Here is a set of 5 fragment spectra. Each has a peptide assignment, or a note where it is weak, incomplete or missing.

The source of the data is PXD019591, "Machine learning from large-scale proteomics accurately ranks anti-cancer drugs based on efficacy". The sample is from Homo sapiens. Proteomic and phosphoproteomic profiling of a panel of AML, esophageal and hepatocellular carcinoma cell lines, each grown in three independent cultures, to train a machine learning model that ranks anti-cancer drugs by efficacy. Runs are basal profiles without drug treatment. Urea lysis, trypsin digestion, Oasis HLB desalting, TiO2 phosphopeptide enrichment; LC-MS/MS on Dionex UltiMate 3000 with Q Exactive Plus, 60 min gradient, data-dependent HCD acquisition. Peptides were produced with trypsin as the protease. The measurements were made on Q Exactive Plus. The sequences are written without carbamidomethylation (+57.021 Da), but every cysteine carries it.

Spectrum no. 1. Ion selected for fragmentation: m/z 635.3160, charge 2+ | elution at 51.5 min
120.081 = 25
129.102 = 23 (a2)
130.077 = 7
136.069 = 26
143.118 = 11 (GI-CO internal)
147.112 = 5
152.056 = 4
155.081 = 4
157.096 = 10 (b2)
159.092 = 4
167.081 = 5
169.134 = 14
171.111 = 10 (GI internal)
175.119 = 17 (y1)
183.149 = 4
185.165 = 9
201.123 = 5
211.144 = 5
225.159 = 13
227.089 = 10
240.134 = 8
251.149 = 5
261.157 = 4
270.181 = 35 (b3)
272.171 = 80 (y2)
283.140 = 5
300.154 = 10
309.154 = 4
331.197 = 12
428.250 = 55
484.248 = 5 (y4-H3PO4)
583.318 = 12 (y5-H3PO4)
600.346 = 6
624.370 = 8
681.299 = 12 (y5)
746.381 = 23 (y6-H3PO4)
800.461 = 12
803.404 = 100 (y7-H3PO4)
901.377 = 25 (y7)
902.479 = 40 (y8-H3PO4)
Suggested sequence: VGIVGYVET(ph)PR [99%]
Theoretical neutral mass: 1268.6166 Da
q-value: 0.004
Neutral mass: 1268.617 Da
Order taken from the database: V1-G2, G5-Y6, V7-T9

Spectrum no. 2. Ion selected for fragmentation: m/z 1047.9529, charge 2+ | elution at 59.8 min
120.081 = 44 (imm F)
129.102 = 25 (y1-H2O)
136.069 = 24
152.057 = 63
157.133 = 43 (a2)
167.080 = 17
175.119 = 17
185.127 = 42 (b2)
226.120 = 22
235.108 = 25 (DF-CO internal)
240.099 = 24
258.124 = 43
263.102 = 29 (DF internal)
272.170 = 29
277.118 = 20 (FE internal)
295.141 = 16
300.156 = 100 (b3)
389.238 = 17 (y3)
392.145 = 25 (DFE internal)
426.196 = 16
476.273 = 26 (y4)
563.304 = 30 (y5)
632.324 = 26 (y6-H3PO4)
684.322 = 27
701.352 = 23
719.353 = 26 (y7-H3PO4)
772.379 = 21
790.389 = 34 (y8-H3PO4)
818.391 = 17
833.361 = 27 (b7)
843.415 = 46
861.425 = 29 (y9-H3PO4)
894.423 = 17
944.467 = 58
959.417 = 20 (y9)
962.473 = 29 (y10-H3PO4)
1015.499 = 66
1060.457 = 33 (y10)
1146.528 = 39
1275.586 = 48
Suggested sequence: ALDFEQEMATAASS(ph)SSLEK [75%]; ALDFEQEMATAAS(ph)SSSLEK [20%]
Neutral mass: 2093.891 Da

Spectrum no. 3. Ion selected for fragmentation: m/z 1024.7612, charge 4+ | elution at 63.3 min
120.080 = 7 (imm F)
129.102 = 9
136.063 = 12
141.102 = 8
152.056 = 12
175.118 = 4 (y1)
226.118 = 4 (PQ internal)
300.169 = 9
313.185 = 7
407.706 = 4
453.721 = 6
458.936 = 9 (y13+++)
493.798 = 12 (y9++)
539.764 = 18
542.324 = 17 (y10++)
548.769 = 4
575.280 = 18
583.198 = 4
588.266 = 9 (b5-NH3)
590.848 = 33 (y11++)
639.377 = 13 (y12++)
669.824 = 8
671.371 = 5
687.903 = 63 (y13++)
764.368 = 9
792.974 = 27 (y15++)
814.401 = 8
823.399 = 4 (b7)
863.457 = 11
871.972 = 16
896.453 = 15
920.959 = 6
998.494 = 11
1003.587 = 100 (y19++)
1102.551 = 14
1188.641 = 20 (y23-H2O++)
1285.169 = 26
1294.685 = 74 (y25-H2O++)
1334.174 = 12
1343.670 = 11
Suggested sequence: QYLEAFATATAS(ph)GVPN(deam)GEDSPPQVPLPPPPPPPPRPVAR [25%]; QYLEAFATATASGVPNGEDS(ph)PPQVPLPPPPPPPPRPVAR selected as M+1 [25%]; QYLEAFAT(ph)ATASGVPNGEDSPPQVPLPPPPPPPPRPVAR selected as M+1 [5%]
Neutral mass: 4095.016 Da

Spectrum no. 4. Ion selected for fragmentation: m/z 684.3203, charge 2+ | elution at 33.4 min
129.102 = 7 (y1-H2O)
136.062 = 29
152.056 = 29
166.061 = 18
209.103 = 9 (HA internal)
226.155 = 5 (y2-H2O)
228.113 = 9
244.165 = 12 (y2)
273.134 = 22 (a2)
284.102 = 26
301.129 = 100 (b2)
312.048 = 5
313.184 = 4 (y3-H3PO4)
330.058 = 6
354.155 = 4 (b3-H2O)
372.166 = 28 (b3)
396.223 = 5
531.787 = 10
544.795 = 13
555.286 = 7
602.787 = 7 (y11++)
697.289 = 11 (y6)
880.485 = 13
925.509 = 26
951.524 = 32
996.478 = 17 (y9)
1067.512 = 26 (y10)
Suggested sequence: YHASLVGQTS(ph)PK [85%]; YHASLVGQT(ph)SPK [5%]
Theoretical neutral mass: 1366.6282 Da
Neutral mass: 1366.626 Da
Order taken from the database: S4-V6, G7-S10, P11-K12

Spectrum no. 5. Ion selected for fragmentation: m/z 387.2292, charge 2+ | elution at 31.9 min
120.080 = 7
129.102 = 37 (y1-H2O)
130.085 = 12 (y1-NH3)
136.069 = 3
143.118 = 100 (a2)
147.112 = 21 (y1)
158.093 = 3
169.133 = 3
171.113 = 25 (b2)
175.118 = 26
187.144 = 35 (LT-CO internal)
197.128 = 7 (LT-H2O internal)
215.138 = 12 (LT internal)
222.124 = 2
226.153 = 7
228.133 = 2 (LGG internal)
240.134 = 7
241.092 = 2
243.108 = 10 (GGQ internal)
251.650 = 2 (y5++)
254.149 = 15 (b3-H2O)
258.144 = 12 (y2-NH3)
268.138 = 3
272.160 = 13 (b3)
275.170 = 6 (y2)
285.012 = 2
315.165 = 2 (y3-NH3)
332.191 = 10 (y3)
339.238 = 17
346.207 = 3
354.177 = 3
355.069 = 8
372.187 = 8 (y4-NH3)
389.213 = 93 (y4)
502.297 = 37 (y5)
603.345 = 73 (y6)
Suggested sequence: GLTLGGQK [99%]
Theoretical neutral mass: 772.4443 Da
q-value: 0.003
Neutral mass: 772.444 Da
Order taken from the database: G1-L2